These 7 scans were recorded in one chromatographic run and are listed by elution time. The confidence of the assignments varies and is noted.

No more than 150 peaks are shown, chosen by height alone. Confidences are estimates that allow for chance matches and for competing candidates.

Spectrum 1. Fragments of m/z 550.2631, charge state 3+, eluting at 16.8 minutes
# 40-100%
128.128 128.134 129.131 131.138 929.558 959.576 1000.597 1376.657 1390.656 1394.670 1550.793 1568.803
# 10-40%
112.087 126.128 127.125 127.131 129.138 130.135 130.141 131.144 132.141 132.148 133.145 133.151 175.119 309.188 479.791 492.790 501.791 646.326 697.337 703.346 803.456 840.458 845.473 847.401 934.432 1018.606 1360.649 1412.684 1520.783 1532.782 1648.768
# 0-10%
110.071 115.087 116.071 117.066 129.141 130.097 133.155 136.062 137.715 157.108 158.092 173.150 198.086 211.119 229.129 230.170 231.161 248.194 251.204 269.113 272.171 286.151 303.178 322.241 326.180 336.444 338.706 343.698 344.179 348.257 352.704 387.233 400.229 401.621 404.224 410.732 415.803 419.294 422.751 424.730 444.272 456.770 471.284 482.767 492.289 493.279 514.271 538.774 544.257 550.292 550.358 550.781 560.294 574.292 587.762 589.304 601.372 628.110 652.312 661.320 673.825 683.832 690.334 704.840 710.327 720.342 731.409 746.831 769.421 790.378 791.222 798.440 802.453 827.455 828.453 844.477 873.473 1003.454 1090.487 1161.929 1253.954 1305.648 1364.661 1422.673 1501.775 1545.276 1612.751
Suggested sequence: [TMTpro]-RSS[Phospho]SGSGGGGATGAR
Estimated confidence: 0.75
Lower-ranked matches: [TMTpro]-RS[Phospho]SSGSGGGGATGAR, 0.20
Protein's organism: Rattus norvegicus
Fragment annotation for the leading candidate: imm(R-NH3) at 112.087, reporter ion at 126.128, reporter ion at 127.125, reporter ion at 127.131, reporter ion at 128.128, reporter ion at 128.134, reporter ion at 129.131, reporter ion at 129.138, reporter ion at 129.141, reporter ion at 130.135, reporter ion at 130.141, reporter ion at 131.138, reporter ion at 131.144, reporter ion at 132.141, reporter ion at 132.148, reporter ion at 133.145, reporter ion at 133.151, reporter ion at 133.155, y1-H2O+ at 157.108, y1-NH3+ at 158.092, y1+ at 175.119, y2-NH3+ at 229.129, b1++ at 231.161, y3-NH3+ at 286.151, y3+ at 303.178, b3-H3PO4++ at 309.188, b4-H3PO4++ at 352.704, y4+ at 404.224, b6-H3PO4++ at 424.730, y6-H2O+ at 514.271, b10-H3PO4++ at 538.774, precursor-H2O+++ at 544.257, b11-H3PO4++ at 574.292, b10++ at 587.762, y7+ at 589.304, y8+ at 646.326, b3-H2O+ at 697.337, y9+ at 703.346, y10+ at 790.378, y11+ at 847.401, y12+ at 934.432, b7+ at 1003.454, y14-H3PO4+ at 1090.487, b13-H3PO4+ at 1305.648, precursor+ at 1648.768

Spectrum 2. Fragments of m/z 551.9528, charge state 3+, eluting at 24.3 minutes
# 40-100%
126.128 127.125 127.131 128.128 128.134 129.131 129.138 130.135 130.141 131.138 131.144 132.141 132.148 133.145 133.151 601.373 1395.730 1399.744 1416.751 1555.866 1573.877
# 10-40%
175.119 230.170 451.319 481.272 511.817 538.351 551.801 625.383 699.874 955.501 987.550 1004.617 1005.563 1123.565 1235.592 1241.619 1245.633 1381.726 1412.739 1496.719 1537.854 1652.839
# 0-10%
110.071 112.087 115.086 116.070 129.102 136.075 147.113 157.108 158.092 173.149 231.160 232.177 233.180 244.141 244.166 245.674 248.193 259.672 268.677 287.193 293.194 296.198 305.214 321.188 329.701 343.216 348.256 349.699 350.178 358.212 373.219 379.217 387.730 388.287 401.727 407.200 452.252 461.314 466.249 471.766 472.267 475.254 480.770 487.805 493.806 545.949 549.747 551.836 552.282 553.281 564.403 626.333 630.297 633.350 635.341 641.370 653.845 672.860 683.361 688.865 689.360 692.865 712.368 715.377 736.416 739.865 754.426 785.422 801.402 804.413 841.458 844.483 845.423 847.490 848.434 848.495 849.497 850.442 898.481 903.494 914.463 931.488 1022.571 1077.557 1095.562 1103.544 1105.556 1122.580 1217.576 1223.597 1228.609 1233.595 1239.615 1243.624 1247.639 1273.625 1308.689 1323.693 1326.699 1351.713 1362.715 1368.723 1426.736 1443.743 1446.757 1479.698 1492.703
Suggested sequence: [TMTpro]-RGT[Phospho]GGSESSK[TMTpro]
Estimated confidence: 0.99
Lower-ranked matches: n/a
Precursor mass error: -0.9 ppm; Matched intensity: 56%; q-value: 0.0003; Order not shown by the fragments: none
Fragment annotation: imm(R-NH3) at 112.087, reporter ion at 126.128, reporter ion at 127.125, reporter ion at 127.131, reporter ion at 128.128, reporter ion at 128.134, reporter ion at 129.131, reporter ion at 129.138, reporter ion at 130.135, reporter ion at 130.141, reporter ion at 131.138, reporter ion at 131.144, reporter ion at 132.141, reporter ion at 132.148, reporter ion at 133.145, reporter ion at 133.151, b1++ at 231.160, b2++ at 259.672, tag ion at 305.214, b4-H3PO4++ at 329.701, b3++ at 350.178, b5-H3PO4++ at 358.212, b6-H3PO4++ at 401.727, b5++ at 407.200, y1+ at 451.319, b1+ at 461.314, b7-H3PO4++ at 466.249, y2+ at 538.351, precursor-H2O+++ at 545.949, b8-H2O++ at 549.747, b3-H3PO4+ at 601.373, y3+ at 625.383, y4-H2O+ at 736.416, y4+ at 754.426, y5+ at 841.458, y6+ at 898.481, b7-H3PO4+ at 931.488, y7+ at 955.501, y9-H3PO4+ at 1095.562, b9-H3PO4+ at 1105.556

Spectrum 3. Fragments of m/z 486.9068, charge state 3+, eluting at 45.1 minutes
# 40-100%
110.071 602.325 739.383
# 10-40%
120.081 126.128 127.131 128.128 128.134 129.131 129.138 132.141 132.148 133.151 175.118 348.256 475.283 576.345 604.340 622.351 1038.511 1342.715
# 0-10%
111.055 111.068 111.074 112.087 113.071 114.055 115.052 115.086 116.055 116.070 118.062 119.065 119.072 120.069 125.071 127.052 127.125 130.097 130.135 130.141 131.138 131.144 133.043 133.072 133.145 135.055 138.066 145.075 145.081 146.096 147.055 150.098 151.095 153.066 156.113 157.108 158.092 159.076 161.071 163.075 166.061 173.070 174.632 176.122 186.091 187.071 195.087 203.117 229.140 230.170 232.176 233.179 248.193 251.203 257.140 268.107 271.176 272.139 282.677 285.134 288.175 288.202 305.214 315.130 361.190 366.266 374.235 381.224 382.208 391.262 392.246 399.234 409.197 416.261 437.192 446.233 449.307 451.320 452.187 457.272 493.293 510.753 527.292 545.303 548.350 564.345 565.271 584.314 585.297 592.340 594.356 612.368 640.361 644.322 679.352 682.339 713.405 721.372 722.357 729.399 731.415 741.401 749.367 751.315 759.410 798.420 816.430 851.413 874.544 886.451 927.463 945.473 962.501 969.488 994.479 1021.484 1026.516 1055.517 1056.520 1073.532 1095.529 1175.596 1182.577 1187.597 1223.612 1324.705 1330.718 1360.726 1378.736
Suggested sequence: [TMTpro]-ST[Phospho]FHGEQLR
Estimated confidence: 0.95
Lower-ranked matches: n/a
Precursor mass error: -0.2 ppm; Matched intensity: 65%; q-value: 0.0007; Protein's organism: Rattus norvegicus; Order not shown by the fragments: none
Fragment annotation: imm(H) at 110.071, imm(H) 13C at 111.074, imm(R-NH3) at 112.087, imm(F) at 120.081, reporter ion at 126.128, reporter ion at 127.125, reporter ion at 127.131, reporter ion at 128.128, reporter ion at 128.134, reporter ion at 129.131, reporter ion at 129.138, reporter ion at 130.135, reporter ion at 130.141, reporter ion at 131.138, reporter ion at 131.144, reporter ion at 132.141, reporter ion at 132.148, reporter ion at 133.145, reporter ion at 133.151, y1-H2O+ at 157.108, y1-NH3+ at 158.092, internal-GE-CO at 159.076, y1+ at 175.118, y1+ 13C at 176.122, internal-GE at 187.071, internal-HG at 195.087, internal-FH-CO at 257.140, y2-NH3+ at 271.176, internal-FH at 285.134, y2+ at 288.202, tag ion at 305.214, internal-GEQ at 315.130, y6-H2O++ at 361.190, b1+ at 392.246, y3-NH3+ at 399.234, y3+ at 416.261, internal-HGEQ at 452.187, b2-H3PO4+ at 475.283, y4-H2O+ at 527.292, y4+ at 545.303, y5-H2O+ at 584.314, y5-NH3+ at 585.297, y5+ at 602.325, b3-H3PO4+ at 622.351, y6-H2O+ at 721.372, y6-NH3+ at 722.357, y6+ at 739.383, b4-H3PO4+ at 759.410, b5-H3PO4+ at 816.430, y7+ at 886.451, b6-H3PO4+ at 945.473, y8-H3PO4+ at 969.488, b7-H3PO4+ at 1073.532

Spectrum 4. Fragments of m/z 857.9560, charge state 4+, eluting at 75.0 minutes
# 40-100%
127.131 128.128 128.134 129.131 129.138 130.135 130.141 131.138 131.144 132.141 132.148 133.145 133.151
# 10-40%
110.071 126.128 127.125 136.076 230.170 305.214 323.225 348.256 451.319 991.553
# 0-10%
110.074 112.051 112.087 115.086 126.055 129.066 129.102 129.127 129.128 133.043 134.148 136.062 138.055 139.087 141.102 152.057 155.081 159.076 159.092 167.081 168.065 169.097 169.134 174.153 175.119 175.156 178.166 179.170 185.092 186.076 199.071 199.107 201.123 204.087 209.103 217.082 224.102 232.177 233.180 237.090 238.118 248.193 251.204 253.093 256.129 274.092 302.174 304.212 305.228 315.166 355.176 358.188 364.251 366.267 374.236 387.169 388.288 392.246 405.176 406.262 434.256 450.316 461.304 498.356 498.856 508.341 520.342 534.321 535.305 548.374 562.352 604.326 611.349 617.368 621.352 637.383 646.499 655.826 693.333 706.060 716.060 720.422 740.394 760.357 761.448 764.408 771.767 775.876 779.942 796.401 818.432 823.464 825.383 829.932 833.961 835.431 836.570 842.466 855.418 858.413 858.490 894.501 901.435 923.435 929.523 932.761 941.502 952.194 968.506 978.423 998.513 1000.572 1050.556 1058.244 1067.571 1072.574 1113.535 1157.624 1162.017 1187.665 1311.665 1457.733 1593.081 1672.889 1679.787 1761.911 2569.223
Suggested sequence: [TMTpro]-ETS[Phospho]PTRGEPVGGQK[TMTpro]EPVPAWEGK[TMTpro]
Estimated confidence: 0.95
Lower-ranked matches: n/a
Precursor mass error: -0.3 ppm; Matched intensity: 81%; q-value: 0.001; Order not shown by the fragments: S3-G7, E8-E15, P16-V17
Fragment annotation: imm(R-NH3) at 112.087, reporter ion at 126.128, reporter ion at 127.125, reporter ion at 127.131, reporter ion at 128.128, reporter ion at 128.134, reporter ion at 129.127, reporter ion at 129.128, reporter ion at 129.131, reporter ion at 129.138, reporter ion at 130.135, reporter ion at 130.141, reporter ion at 131.138, reporter ion at 131.144, reporter ion at 132.141, reporter ion at 132.148, reporter ion at 133.145, reporter ion at 133.151, reporter ion at 134.148, imm(W) at 159.092, tag ion at 305.214, internal-PAW at 355.176, internal-AWE at 387.169, a1+ at 406.262, b1+ at 434.256, y1+ at 451.319, y2+ at 508.341, b2+ at 535.305, b3-H3PO4+ at 604.326, y3+ at 637.383, y4+ at 823.464, y5+ at 894.501, y6+ at 991.553, b15-H3PO4++ at 1072.574, b7+ at 1113.535, y8+ at 1187.665

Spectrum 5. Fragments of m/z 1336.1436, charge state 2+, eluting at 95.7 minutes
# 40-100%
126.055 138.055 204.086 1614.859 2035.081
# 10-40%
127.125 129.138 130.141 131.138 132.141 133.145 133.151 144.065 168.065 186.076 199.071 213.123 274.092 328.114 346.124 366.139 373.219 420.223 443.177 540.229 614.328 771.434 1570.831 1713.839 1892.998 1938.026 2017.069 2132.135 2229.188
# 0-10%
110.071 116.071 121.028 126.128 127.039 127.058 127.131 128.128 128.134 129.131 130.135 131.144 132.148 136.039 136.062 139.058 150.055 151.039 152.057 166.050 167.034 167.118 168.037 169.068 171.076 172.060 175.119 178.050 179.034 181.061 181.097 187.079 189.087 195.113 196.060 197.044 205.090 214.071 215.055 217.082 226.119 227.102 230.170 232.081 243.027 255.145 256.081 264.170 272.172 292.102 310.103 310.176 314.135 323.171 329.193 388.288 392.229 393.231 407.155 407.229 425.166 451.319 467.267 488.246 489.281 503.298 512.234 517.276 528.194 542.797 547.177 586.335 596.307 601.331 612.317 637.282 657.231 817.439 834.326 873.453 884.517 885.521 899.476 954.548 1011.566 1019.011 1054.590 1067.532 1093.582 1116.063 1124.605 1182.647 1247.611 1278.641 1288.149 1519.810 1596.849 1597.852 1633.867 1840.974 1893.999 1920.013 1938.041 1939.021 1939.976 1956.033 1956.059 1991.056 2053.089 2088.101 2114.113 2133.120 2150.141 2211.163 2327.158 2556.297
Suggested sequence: [Acetyl]-SSEPPPPPQPPTHQTS[Phospho]IGLLDTPR
Estimated confidence: 0.60
Lower-ranked matches: [Acetyl]-SSEPPPPPQPPTHQT[Phospho]SIGLLDTPR, 0.35
Protein's organism: Rattus norvegicus
Fragment annotation for the leading candidate: imm(H) at 110.071, reporter ion at 126.128, reporter ion at 127.125, reporter ion at 127.131, reporter ion at 128.128, reporter ion at 128.134, reporter ion at 129.131, reporter ion at 129.138, reporter ion at 130.135, reporter ion at 130.141, reporter ion at 131.138, reporter ion at 131.144, reporter ion at 132.141, reporter ion at 132.148, reporter ion at 133.145, reporter ion at 133.151, y1+ at 175.119, a2+ at 189.087, b2-H2O+ at 199.071, b2+ at 217.082, y2-NH3+ at 255.145, y2+ at 272.172, internal-SEP at 314.135, internal-PPQ at 323.171, b3-H2O+ at 328.114, b3+ at 346.124, y3+ at 373.219, internal-PPPQ at 420.223, b4-H2O+ at 425.166, b4+ at 443.177, y4+ at 488.246, a5+ at 512.234, internal-PPPPQ at 517.276, b5+ at 540.229, y5+ at 601.331, internal-PPPPPQ at 614.328, b6+ at 637.282, y7+ at 771.434, y8+ at 884.517, y10-H3PO4+ at 1054.590, y11-H3PO4+ at 1182.647, y15-H3PO4+ at 1614.859

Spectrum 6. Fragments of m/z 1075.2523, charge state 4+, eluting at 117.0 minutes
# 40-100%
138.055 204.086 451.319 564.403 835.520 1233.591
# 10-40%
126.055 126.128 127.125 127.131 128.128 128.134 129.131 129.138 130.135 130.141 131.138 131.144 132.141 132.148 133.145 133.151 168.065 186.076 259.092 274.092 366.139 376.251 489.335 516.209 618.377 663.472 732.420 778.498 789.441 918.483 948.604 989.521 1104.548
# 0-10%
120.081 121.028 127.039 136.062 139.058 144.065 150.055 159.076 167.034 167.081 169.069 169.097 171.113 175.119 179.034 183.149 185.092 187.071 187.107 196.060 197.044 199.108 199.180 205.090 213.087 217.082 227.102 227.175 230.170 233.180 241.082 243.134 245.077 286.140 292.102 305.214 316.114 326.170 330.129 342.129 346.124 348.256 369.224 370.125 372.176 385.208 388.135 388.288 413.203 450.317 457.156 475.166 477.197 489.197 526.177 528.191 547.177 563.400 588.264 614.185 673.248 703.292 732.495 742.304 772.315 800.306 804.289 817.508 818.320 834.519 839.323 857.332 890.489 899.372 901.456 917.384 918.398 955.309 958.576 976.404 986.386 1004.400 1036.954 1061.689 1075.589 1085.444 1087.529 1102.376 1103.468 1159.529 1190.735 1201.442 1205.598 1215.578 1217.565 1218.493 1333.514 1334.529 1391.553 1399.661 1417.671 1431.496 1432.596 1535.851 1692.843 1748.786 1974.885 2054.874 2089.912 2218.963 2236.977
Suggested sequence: [TMTpro]-ALENGEADEPSFS[Phospho]DPEDFVDDVSEEELLGDVLK[TMTpro]
Estimated confidence: 0.90
Lower-ranked matches: [TMTpro]-ALENGEADEPS[Phospho]FSDPEDFVDDVSEEELLGDVLK[TMTpro], 0.05
Precursor mass error: -1.4 ppm; Matched intensity: 70%; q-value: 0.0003; Protein's organism: Rattus norvegicus; Order not shown by the fragments: P10-S11, F12-V22, S23-E25
Fragment annotation for the leading candidate: imm(F) at 120.081, reporter ion at 126.128, reporter ion at 127.125, reporter ion at 127.131, reporter ion at 128.128, reporter ion at 128.134, reporter ion at 129.131, reporter ion at 129.138, reporter ion at 130.135, reporter ion at 130.141, reporter ion at 131.138, reporter ion at 131.144, reporter ion at 132.141, reporter ion at 132.148, reporter ion at 133.145, reporter ion at 133.151, internal-GE-CO at 159.076, internal-PS-H2O at 167.081, internal-VS-H2O at 169.097, internal-LG at 171.113, internal-PS at 185.092, internal-GE at 187.071, internal-VS at 187.107, internal-EP-CO at 199.108, internal-LL-CO at 199.180, internal-DP at 213.087, internal-SE at 217.082, internal-EP at 227.102, internal-LL at 227.175, internal-EE-H2O at 241.082, internal-LE at 243.134, internal-DE at 245.077, internal-EE at 259.092, internal-LGD at 286.140, tag ion at 305.214, internal-EAD at 316.114, internal-VDD at 330.129, internal-DEP at 342.129, internal-SEE at 346.124, a1+ at 348.256, internal-EEE-H2O at 370.125, internal-EEL at 372.176, b1+ at 376.251, internal-LGDV at 385.208, internal-EEE at 388.135, y1+ at 451.319, internal-DPED at 457.156, internal-SEEE at 475.166, internal-DFVD at 477.197, internal-PEDF at 489.197, b2+ at 489.335, y2+ at 564.403, internal-PEDFV at 588.264, internal-PSFS[Phospho]D at 614.185, b3+ at 618.377, y3+ at 663.472, internal-PEDFVD at 703.292, b4+ at 732.420, y4+ at 778.498, b5+ at 789.441, y5-H2O+ at 817.508, y5+ at 835.520, a6+ at 890.489, b6-NH3+ at 901.456, b6+ at 918.483, y6+ at 948.604, b7+ at 989.521, y7+ at 1061.689, b8-NH3+ at 1087.529, b8+ at 1104.548, y8+ at 1190.735, a9+ at 1205.598, b9-H2O+ at 1215.578, b9+ at 1233.591, b11-H2O+ at 1399.661, b11+ at 1417.671, y11+ at 1535.851, b14-H3PO4+ at 1748.786, b16-H3PO4+ at 1974.885, b17-H3PO4+ at 2089.912, b18-H3PO4+ at 2236.977

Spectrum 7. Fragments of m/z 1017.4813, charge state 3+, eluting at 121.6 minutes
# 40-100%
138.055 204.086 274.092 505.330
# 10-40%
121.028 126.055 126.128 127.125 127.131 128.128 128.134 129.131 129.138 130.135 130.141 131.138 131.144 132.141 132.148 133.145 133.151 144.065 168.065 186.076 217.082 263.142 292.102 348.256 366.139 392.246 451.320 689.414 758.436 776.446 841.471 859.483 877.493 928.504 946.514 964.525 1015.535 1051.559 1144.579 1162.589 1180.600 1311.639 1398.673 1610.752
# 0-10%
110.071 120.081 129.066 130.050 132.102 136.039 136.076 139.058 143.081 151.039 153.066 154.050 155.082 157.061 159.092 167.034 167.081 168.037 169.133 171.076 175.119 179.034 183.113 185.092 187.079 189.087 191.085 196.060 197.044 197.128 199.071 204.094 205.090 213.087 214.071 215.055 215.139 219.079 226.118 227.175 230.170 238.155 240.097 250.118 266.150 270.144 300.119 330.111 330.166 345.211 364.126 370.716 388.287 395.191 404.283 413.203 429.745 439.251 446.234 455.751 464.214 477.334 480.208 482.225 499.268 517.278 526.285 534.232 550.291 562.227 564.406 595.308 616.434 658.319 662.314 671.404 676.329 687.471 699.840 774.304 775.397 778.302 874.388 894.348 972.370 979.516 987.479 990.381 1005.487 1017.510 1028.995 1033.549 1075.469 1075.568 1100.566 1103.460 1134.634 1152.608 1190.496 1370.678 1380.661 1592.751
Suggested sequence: [TMTpro]-SLPSSTSSEMSPDPTS[Phospho]PVSEILSSML
Estimated confidence: 0.55
Lower-ranked matches: [TMTpro]-SLPSSTSSEMSPDPTSPVSEILS[Phospho]SML, 0.20; [TMTpro]-SLPSSTSSEMSPDPTSPVS[Phospho]EILSSML, 0.15; [TMTpro]-SLPSSTSSEMSPDPTSPVSEILSS[Phospho]ML, 0.05
Protein's organism: Rattus norvegicus
Fragment annotation for the leading candidate: reporter ion at 126.128, reporter ion at 127.125, reporter ion at 127.131, reporter ion at 128.128, reporter ion at 128.134, reporter ion at 129.131, reporter ion at 129.138, reporter ion at 130.135, reporter ion at 130.141, reporter ion at 131.138, reporter ion at 131.144, reporter ion at 132.141, reporter ion at 132.148, reporter ion at 133.145, reporter ion at 133.151, y2+ at 263.142, internal-SPD at 300.119, internal-SEI at 330.166, internal-S[Phospho]PV at 364.126, b1+ at 392.246, internal-PVSE at 413.203, a2+ at 477.334, b2+ at 505.330, internal-PVSEI at 526.285, y5+ at 550.291, internal-PTS[Phospho]PV at 562.227, b4-H2O+ at 671.404, b4+ at 689.414, b5-H2O+ at 758.436, b5+ at 776.446, b6-H2O+ at 859.483, b6+ at 877.493, b7-H2O+ at 946.514, b7+ at 964.525, b8-H2O+ at 1033.549, b8+ at 1051.559, y10+ at 1075.568, a9+ at 1152.608, b9-H2O+ at 1162.589, b9+ at 1180.600, b10+ at 1311.639, a11+ at 1370.678, b11-H2O+ at 1380.661, b11+ at 1398.673, b13-H2O+ at 1592.751, b13+ at 1610.752

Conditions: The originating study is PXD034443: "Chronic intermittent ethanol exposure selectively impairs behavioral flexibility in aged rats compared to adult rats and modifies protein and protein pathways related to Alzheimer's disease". The origin of the sample is Rattus norvegicus. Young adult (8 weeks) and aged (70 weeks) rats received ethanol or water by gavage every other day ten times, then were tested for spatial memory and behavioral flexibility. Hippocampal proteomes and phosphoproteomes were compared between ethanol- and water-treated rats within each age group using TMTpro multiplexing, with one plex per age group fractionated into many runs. Sample conditions: material: hippocampus; time: aged (70 weeks old at start); extract: phosphopeptide enrichment; tmt mix: ethanol gavage and water gavage rats; fraction: 5. The sample was digested using trypsin. The data come from Q Exactive HF.